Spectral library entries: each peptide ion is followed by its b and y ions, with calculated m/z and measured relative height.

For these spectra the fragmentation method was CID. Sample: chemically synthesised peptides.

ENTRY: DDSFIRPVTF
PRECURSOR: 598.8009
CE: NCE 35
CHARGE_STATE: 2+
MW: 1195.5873
m/z (Th) & rel_int & assignment \\
231.061 & 8 & b2 \\
267.134 & 29 & y2 \\
318.093 & 10 & b3 \\
416.203 & 2 & b7^2 \\
440.258 & 1 & y7^2 \\
463.255 & 88 & y4 \\
465.162 & 20 & b4 \\
465.738 & 6 & b8^2 \\
483.774 & 14 & y8^2 \\
516.261 & 51 & b9^2 \\
541.287 & 2 & y9^2 \\
578.246 & 53 & b5 \\
619.356 & 100 & y5 \\
732.440 & 60 & y6 \\
734.347 & 87 & b6 \\
879.509 & 14 & y7 \\
930.468 & 39 & b8 \\
966.541 & 10 & y8 \\
1031.516 & 32 & b9 \\

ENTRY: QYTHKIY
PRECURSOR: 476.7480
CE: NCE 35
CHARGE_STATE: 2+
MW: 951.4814
m/z (Th) & rel_int & assignment \\
182.081 & 67 & y1 \\
265.622 & 4 & b4^2 \\
280.663 & 8 & y4^2 \\
292.129 & 18 & b2 \\
295.165 & 43 & y2 \\
329.669 & 6 & b5^2 \\
331.187 & 10 & y5^2 \\
386.211 & 100 & b6^2 \\
393.177 & 12 & b3 \\
412.719 & 10 & y6^2 \\
423.260 & 45 & y3 \\
530.236 & 6 & b4 \\
560.319 & 22 & y4 \\
658.331 & 25 & b5 \\
661.367 & 63 & y5 \\
771.415 & 31 & b6 \\
824.430 & 4 & y6 \\

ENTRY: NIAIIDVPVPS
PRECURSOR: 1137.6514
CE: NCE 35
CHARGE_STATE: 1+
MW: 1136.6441
m/z (Th) & rel_int & assignment \\
399.224 & 4 & y4 \\
412.255 & 3 & b4 \\
498.292 & 2 & y5 \\
525.340 & 2 & b5 \\
613.319 & 2 & y6 \\
640.366 & 11 & b6 \\
726.403 & 2 & y7 \\
739.435 & 100 & b7 \\
836.488 & 9 & b8 \\
910.524 & 1 & y9 \\
935.556 & 44 & b9 \\
1023.608 & 1 & y10 \\
1032.609 & 13 & b10 \\

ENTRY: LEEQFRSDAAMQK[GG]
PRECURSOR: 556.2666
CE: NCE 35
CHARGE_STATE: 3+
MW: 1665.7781
m/z (Th) & rel_int & assignment \\
243.134 & 25 & b2 \\
261.156 & 23 & y1 \\
372.177 & 13 & b3 \\
389.214 & 7 & y2 \\
402.206 & 9 & b6^2 \\
432.698 & 4 & y7^2 \\
445.722 & 3 & b7^2 \\
500.235 & 11 & b4 \\
503.235 & 14 & b8^2 \\
510.748 & 10 & y8^2 \\
520.255 & 15 & y3 \\
538.754 & 23 & b9^2 \\
574.273 & 8 & b10^2 \\
584.282 & 18 & y9^2 \\
591.292 & 8 & y4 \\
639.793 & 12 & b11^2 \\
647.304 & 4 & b5 \\
648.312 & 19 & y10^2 \\
662.329 & 11 & y5 \\
703.822 & 50 & b12^2 \\
712.833 & 100 & y11^2 \\
777.356 & 27 & y6 \\
803.405 & 2 & b6 \\
864.388 & 6 & y7 \\
890.437 & 1 & b7 \\
1076.501 & 2 & b9 \\
1147.538 & 3 & b10 \\
1278.578 & 1 & b11 \\

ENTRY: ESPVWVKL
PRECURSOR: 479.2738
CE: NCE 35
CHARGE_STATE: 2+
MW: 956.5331
m/z (Th) & rel_int & assignment \\
217.082 & 29 & b2 \\
260.197 & 6 & y2 \\
359.265 & 2 & y3 \\
371.237 & 100 & y6^2 \\
413.203 & 6 & b4 \\
414.753 & 2 & y7^2 \\
545.345 & 5 & y4 \\
599.282 & 2 & b5 \\
644.413 & 1 & y5 \\
698.351 & 9 & b6 \\
741.466 & 74 & y6 \\
826.446 & 5 & b7 \\

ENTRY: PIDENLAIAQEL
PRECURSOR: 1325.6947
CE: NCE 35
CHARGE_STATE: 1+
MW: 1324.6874
m/z (Th) & rel_int & assignment \\
455.214 & 8 & b4 \\
569.257 & 9 & b5 \\
573.324 & 2 & y5 \\
644.361 & 1 & y6 \\
682.341 & 43 & b6 \\
753.378 & 52 & b7 \\
757.445 & 3 & y7 \\
866.462 & 76 & b8 \\
871.488 & 1 & y8 \\
937.499 & 61 & b9 \\
1000.531 & 1 & y9 \\
1065.557 & 74 & b10 \\
1194.600 & 100 & b11 \\
1228.642 & 1 & y11 \\

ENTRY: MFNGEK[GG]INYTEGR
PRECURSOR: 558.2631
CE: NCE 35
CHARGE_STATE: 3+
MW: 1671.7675
m/z (Th) & rel_int & assignment \\
175.119 & 3 & y1 \\
232.140 & 7 & y2 \\
279.116 & 14 & b2 \\
313.151 & 3 & y5^2 \\
361.183 & 18 & y3 \\
370.172 & 5 & y6^2 \\
393.159 & 5 & b3 \\
411.184 & 32 & b6^2 \\
426.714 & 20 & y7^2 \\
450.181 & 2 & b4 \\
462.231 & 41 & y4 \\
467.726 & 3 & b7^2 \\
524.748 & 14 & b8^2 \\
547.783 & 12 & y8^2 \\
579.223 & 16 & b5 \\
606.279 & 9 & b9^2 \\
612.304 & 3 & y9^2 \\
625.294 & 28 & y5 \\
640.815 & 27 & y10^2 \\
656.803 & 5 & b10^2 \\
697.837 & 100 & y11^2 \\
721.324 & 4 & b11^2 \\
739.337 & 24 & y6 \\
749.835 & 3 & b12^2 \\
771.371 & 47 & y12^2 \\
821.361 & 21 & b6 \\
852.421 & 5 & y7 \\
934.445 & 9 & b7 \\
1048.488 & 2 & b8 \\
1094.559 & 1 & y8 \\

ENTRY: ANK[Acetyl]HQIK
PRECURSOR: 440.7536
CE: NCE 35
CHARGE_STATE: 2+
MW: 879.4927
m/z (Th) & rel_int & assignment \\
147.113 & 48 & y1 \\
186.087 & 17 & b2 \\
247.130 & 3 & b4^2 \\
260.197 & 23 & y2 \\
263.161 & 3 & y4^2 \\
311.159 & 8 & b5^2 \\
348.214 & 56 & y5^2 \\
356.193 & 57 & b3 \\
367.701 & 6 & b6^2 \\
388.255 & 42 & y3 \\
405.235 & 63 & y6^2 \\
493.252 & 21 & b4 \\
525.314 & 84 & y4 \\
621.310 & 31 & b5 \\
695.420 & 58 & y5 \\
734.394 & 100 & b6 \\
809.463 & 3 & y6 \\